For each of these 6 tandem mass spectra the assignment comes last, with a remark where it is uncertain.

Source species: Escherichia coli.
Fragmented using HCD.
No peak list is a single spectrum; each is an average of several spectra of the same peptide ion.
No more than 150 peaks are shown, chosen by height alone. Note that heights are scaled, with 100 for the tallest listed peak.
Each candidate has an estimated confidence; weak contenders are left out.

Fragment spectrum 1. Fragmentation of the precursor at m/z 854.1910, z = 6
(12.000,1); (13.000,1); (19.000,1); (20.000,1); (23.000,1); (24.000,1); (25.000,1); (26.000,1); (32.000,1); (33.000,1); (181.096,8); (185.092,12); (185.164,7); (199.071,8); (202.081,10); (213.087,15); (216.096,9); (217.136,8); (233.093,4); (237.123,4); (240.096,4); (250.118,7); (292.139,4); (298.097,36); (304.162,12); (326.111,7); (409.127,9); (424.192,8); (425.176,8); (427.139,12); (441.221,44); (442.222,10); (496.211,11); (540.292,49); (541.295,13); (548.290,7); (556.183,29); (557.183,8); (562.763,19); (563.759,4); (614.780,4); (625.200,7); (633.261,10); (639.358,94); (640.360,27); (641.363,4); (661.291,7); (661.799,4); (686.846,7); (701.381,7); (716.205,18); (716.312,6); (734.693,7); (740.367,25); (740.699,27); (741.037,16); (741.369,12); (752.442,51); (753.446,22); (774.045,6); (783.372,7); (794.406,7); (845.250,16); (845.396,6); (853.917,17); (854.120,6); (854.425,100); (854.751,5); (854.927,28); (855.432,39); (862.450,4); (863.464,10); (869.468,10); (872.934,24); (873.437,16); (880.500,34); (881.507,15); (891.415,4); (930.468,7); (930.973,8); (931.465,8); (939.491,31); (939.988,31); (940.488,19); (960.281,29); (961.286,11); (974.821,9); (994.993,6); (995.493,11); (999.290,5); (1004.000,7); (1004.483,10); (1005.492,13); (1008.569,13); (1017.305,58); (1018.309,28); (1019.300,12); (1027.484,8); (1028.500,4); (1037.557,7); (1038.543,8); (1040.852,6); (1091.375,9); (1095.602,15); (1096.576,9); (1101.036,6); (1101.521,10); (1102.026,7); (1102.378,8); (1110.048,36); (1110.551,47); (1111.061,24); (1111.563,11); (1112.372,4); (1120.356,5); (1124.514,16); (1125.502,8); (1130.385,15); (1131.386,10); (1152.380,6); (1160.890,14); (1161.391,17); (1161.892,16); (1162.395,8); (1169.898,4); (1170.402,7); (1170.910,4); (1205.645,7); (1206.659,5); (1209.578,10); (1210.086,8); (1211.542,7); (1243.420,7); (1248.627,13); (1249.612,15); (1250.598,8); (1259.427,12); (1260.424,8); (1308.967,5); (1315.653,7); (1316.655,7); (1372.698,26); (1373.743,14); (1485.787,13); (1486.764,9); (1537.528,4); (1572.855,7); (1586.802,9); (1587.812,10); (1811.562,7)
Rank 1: HC(cam)EEC(cam)EDGLEN(deam)YC(cam)DHMTGTYNSPTPDEPGHTLGGYSQQIVVHER
Chance of being right: 0.80
Runners-up: HC(cam)EEC(cam)EDGLENYC(cam)DHMTGTYN(deam)SPTPDEPGHTLGGYSQQIVVHER, probability 0.20
The peaks do not settle the modification site.
Peak identities for the leading candidate:
304.162 y2
441.221 y3
540.292 y4
639.358 y5
752.442 y6
880.500 y7
1008.569 y8
1095.602 y9
548.290 y9++
1315.653 y11
1372.698 y12
686.846 y12++
1485.787 y13
1586.802 y14
862.450 y15++
939.491 y17++
1004.000 y18++
1110.048 y20++
740.367 y20+++
774.045 y21+++
298.097 b2
427.139 b3
556.183 b4
716.205 b5
845.250 b6
960.281 b7
1017.305 b8
1130.385 b9
1259.427 b10
1537.528 b12
1040.852 b16++
1091.375 b17++
1170.402 b19++
1308.967 b21++
424.192 y3-NH3
863.464 y7-NH3
930.468 y17-H2O++
994.993 y18-H2O++
995.493 y18-NH3++
1101.036 y20-H2O++
1101.521 y20-NH3++
409.127 b3-H2O
999.290 b8-H2O
1112.372 b9-H2O
1243.420 b20-NH3++
185.092 internal-SP
202.081 internal-NS
213.087 internal-PD
216.096 internal-SQ
233.093 internal-MT
292.139 internal-PGH
496.211 internal-PDEPG
633.261 internal-PDEPGH
442.222 y3 M+1
541.295 y4 M+1
557.183 b4 M+1
640.360 y5 M+1
641.363 y5 M+2
740.699 y20+++ M+1
741.037 y20+++ M+2
741.369 y20+++ M+3
753.446 y6 M+1
881.507 y7 M+1
930.973 y17-H2O++ M+1
931.465 y17-H2O++ M+2
939.988 y17++ M+1
940.488 y17++ M+2
961.286 b7 M+1
1018.309 b8 M+1
1019.300 b8 M+2
1102.026 y20-NH3++ M+1
1110.551 y20++ M+1
1111.061 y20++ M+2
1111.563 y20++ M+3
1131.386 b9 M+1
1170.910 b19++ M+1
1260.424 b10 M+1
1316.655 y11 M+1
1587.812 y14 M+1

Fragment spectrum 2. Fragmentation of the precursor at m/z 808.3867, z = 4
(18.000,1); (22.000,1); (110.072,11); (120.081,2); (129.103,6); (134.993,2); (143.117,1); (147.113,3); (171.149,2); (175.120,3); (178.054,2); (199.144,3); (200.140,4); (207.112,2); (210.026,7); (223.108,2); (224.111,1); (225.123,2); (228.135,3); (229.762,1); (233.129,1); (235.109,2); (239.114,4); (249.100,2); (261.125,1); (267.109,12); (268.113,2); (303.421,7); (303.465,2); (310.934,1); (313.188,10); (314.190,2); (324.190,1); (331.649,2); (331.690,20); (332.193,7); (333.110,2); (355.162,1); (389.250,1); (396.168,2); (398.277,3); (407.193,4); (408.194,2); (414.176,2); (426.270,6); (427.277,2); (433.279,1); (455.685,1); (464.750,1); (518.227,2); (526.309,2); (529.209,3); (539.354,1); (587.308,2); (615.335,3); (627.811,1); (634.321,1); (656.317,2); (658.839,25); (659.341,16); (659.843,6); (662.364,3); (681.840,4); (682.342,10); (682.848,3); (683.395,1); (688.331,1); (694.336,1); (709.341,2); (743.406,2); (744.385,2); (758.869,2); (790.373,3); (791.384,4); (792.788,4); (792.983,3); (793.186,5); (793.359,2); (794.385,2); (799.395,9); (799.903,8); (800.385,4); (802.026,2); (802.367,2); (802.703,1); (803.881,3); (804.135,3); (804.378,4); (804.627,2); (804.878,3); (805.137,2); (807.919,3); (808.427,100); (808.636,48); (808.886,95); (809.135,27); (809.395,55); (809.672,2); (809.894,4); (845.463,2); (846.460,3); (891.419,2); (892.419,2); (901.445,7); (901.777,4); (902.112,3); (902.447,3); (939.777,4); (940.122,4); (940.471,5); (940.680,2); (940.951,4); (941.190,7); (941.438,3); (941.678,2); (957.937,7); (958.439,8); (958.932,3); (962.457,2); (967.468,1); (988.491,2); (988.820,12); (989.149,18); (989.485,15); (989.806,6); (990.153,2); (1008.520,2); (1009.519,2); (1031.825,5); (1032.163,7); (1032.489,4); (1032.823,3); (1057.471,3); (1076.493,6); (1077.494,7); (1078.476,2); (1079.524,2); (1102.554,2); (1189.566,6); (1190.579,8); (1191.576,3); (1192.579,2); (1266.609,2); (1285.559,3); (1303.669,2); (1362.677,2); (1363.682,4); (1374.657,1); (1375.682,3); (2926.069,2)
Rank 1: HEFN(deam)YQQAVERLPGEDPSQLNDPAYRR
Chance of being right: 0.90
Theoretical neutral mass: 3229.5177 Da | Stretches of unproven order: Y5-L12, P13-D16, P17-L20, N21-D22, P23-Y25
Peak identities:
175.120 y1
662.364 y5
331.690 y5++
891.419 y7
658.839 y11++
901.445 y23+++
939.777 y24+++
988.820 y25+++
1031.825 y26+++
267.109 b2
414.176 b3
529.209 b4
758.869 b12++
957.937 b16++
967.468 b25+++
800.385 y14-H2O++
249.100 b2-H2O
396.168 b3-H2O
239.114 a2
803.881 p-H2O++++
804.135 p-NH3++++
110.072 imm(H)
120.081 imm(F)
268.113 b2 M+1
332.193 y5++ M+1
659.341 y11++ M+1
659.843 y11++ M+2
804.378 p-NH3++++ M+1
804.627 p-NH3++++ M+2
804.878 p-NH3++++ M+3
892.419 y7 M+1
901.777 y23+++ M+1
902.112 y23+++ M+2
902.447 y23+++ M+3
940.122 y24+++ M+1
940.471 y24+++ M+2
958.439 b16++ M+1
958.932 b16++ M+2
989.149 y25+++ M+1
989.485 y25+++ M+2
989.806 y25+++ M+3
1032.163 y26+++ M+1
1032.489 y26+++ M+2
1032.823 y26+++ M+3

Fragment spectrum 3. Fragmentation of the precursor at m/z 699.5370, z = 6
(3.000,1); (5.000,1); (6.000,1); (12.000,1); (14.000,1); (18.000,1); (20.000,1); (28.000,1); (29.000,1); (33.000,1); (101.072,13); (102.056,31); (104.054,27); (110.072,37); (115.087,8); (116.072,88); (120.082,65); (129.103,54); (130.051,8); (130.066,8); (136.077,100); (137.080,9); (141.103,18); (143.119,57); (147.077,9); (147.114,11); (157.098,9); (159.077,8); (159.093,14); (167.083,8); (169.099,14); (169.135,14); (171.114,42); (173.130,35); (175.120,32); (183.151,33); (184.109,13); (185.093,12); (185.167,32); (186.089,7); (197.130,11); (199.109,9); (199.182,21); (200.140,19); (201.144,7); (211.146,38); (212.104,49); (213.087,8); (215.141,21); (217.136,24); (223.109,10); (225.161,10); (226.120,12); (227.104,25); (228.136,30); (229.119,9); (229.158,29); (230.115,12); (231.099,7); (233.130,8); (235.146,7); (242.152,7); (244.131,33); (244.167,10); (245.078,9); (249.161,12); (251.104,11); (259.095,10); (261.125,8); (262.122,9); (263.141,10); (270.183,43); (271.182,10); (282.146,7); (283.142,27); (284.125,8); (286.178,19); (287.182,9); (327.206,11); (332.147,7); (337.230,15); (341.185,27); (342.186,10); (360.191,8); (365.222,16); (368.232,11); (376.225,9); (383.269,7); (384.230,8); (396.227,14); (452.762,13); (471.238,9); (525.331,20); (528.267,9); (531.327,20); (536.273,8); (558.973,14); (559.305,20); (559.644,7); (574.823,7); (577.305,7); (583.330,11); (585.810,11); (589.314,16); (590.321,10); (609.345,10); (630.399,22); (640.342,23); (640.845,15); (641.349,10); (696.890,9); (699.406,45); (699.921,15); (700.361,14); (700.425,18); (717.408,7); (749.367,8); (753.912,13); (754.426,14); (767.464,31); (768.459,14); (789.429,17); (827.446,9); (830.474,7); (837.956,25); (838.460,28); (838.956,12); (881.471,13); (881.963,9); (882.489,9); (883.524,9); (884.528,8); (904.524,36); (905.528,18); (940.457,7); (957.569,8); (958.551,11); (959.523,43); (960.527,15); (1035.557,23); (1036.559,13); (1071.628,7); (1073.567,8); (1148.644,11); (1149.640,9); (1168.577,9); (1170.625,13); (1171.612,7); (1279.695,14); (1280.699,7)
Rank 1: GLVLIEELLVKEGIMDEGESLYSPANIMLMHHVTAALR
Chance of being right: 0.90
Theoretical neutral mass: 4191.1782 Da | Stretches of unproven order: G1-L2, I5-Y22, T34-L37
Peak identities:
175.120 y1
531.327 y5
630.399 y6
767.464 y7
384.230 y7++
904.524 y8
452.762 y8++
1035.557 y9
1148.644 y10
574.823 y10++
1279.695 y11
640.342 y11++
696.890 y12++
753.912 y13++
789.429 y14++
837.956 y15++
558.973 y15+++
881.471 y16++
171.114 b2
270.183 b3
383.269 b4
271.182 y2-NH3
143.119 a2
226.120 internal-TAA-H2O
244.131 internal-TAA
283.142 internal-PAN
396.227 internal-PANI
102.056 imm(E)
104.054 imm(M)
110.072 imm(H)
136.077 imm(Y)
137.080 imm(Y) M+1
559.305 y15+++ M+1
559.644 y15+++ M+2
640.845 y11++ M+1
641.349 y11++ M+2
754.426 y13++ M+1
768.459 y7 M+1
838.460 y15++ M+1
838.956 y15++ M+2
881.963 y16++ M+1
905.528 y8 M+1
1036.559 y9 M+1
1149.640 y10 M+1
1280.699 y11 M+1

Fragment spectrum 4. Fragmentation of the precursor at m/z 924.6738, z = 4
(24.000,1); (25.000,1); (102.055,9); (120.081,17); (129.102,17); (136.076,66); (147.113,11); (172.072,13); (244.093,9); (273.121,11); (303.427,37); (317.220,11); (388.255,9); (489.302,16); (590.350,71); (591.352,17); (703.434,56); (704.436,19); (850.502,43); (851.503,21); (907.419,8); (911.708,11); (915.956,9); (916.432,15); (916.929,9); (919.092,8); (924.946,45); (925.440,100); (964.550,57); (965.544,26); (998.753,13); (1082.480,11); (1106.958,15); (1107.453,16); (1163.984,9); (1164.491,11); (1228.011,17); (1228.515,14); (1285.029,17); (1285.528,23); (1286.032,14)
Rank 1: GNTSLYDHNDNTSDYSKN(deam)GAGIENYNFITTAGLK
Chance of being right: 0.60
Runners-up: GNTSLYDHNDN(deam)TSDYSKNGAGIENYNFITTAGLK, probability 0.15; GNTSLYDHN(deam)DNTSDYSKNGAGIENYNFITTAGLK, probability 0.10
The peaks do not settle the modification site.
Peak identities for the leading candidate:
147.113 y1
317.220 y3
388.255 y4
489.302 y5
590.350 y6
703.434 y7
850.502 y8
964.550 y9
172.072 b2
273.121 b3
1106.958 b21++
1228.011 b23++
1285.029 b24++
129.102 y1-H2O
244.093 internal-EN
102.055 imm(E)
120.081 imm(F)
136.076 imm(Y)
591.352 y6 M+1
704.436 y7 M+1
851.503 y8 M+1
965.544 y9 M+1
1107.453 b21++ M+1
1228.515 b23++ M+1
1285.528 b24++ M+1
1286.032 b24++ M+2

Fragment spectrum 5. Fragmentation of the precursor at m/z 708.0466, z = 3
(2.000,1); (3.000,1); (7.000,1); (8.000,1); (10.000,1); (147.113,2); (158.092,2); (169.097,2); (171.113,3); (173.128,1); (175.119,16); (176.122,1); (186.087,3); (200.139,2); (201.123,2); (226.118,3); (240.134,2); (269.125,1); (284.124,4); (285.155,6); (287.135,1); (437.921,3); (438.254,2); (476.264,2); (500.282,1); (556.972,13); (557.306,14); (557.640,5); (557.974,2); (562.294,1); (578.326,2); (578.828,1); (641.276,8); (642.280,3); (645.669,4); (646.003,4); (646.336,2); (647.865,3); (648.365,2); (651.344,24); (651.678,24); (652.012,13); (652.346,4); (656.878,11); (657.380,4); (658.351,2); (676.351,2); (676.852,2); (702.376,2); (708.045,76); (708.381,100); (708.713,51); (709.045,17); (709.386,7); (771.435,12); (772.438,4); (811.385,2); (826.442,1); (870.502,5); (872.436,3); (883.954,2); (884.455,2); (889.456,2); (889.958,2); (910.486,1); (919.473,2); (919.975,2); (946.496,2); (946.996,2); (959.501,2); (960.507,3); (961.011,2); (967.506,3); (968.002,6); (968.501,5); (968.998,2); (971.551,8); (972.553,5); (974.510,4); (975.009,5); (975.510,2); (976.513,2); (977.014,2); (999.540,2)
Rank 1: GIPADLEDRRVEITGPVER
Chance of being right: 0.90
Theoretical neutral mass: 2121.1178 Da | Stretches of unproven order: G1-I2, P3-D8, V11-E12, T14-G15, P16-E18
Peak identities:
175.119 y1
500.282 y4
658.351 y6
771.435 y7
999.540 y9
578.326 y10++
651.344 y17+++
171.113 b2
811.385 b8
562.294 b10++
676.351 b12++
974.510 b18++
158.092 y1-NH3
287.135 y2-NH3
647.865 y11-NH3++
826.442 y14-NH3++
883.954 y15-NH3++
919.473 y16-NH3++
968.002 y17-NH3++
702.376 p-NH3+++
708.045 p+++
284.124 internal-PAD
641.276 internal-PADLED
176.122 y1 M+1
578.828 y10++ M+1
642.280 internal-PADLED M+1
648.365 y11-NH3++ M+1
651.678 y17+++ M+1
652.012 y17+++ M+2
652.346 y17+++ M+3
676.852 b12++ M+1
708.381 p+++ M+1
708.713 p+++ M+2
709.045 p+++ M+3
772.438 y7 M+1
884.455 y15-NH3++ M+1
919.975 y16-NH3++ M+1
968.501 y17-NH3++ M+1
968.998 y17-NH3++ M+2
975.009 b18++ M+1
975.510 b18++ M+2

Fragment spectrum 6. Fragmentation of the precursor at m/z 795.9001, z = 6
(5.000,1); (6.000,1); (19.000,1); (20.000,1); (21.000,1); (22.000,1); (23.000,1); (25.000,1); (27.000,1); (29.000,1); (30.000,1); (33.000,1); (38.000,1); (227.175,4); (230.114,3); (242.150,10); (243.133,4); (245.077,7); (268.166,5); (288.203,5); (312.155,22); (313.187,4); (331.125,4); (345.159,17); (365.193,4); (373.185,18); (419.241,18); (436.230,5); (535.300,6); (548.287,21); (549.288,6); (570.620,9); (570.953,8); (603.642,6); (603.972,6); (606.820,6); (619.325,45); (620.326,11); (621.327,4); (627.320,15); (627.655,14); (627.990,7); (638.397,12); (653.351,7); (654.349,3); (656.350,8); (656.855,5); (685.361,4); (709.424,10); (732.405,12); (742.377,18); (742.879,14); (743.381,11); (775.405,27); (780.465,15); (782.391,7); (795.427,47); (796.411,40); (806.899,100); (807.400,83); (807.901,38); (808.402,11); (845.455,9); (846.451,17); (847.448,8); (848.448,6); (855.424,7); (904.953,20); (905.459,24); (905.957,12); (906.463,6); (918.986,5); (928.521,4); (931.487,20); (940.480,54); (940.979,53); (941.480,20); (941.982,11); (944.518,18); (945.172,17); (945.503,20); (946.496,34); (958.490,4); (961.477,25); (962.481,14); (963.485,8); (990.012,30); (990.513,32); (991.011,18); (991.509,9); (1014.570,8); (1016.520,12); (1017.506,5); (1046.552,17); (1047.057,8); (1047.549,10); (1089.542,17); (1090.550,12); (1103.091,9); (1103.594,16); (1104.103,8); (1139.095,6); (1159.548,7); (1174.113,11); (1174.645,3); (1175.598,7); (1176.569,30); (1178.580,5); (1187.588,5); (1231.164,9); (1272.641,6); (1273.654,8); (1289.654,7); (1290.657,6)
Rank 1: GLGHAVLC(cam)AHPVVGDEPVAVILPDVILDEYESDLSQDN(deam)LAEMIR
Chance of being right: 0.65
Runners-up: GLGHAVLC(cam)AHPVVGDEPVAVILPDVILDEYESDLSQ(deam)DNLAEMIR, probability 0.25
The peaks do not settle the modification site.
Peak identities for the leading candidate:
288.203 y2
419.241 y3
548.287 y4
619.325 y5
732.405 y6
365.193 b4
436.230 b5
535.300 b6
606.820 b12++
656.350 b13++
742.377 b15++
806.899 b16++
855.424 b17++
570.620 b17+++
904.953 b18++
603.642 b18+++
940.480 b19++
627.320 b19+++
990.012 b20++
1046.552 b21++
1103.091 b22++
1159.548 y10-H2O
227.175 internal-IL
245.077 internal-DE
268.166 internal-PVA
312.155 internal-PDV
331.125 internal-SQD
345.159 internal-LC(cam)A
373.185 internal-VLC(cam)
653.351 internal-PDVILD
549.288 y4 M+1
570.953 b17+++ M+1
603.972 b18+++ M+1
620.326 y5 M+1
621.327 y5 M+2
627.655 b19+++ M+1
627.990 b19+++ M+2
654.349 internal-PDVILD M+1
656.855 b13++ M+1
742.879 b15++ M+1
743.381 b15++ M+2
807.400 b16++ M+1
807.901 b16++ M+2
808.402 b16++ M+3
905.459 b18++ M+1
905.957 b18++ M+2
906.463 b18++ M+3
940.979 b19++ M+1
941.480 b19++ M+2
941.982 b19++ M+3
990.513 b20++ M+1
991.011 b20++ M+2
991.509 b20++ M+3
1047.057 b21++ M+1
1047.549 b21++ M+2
1103.594 b22++ M+1
1104.103 b22++ M+2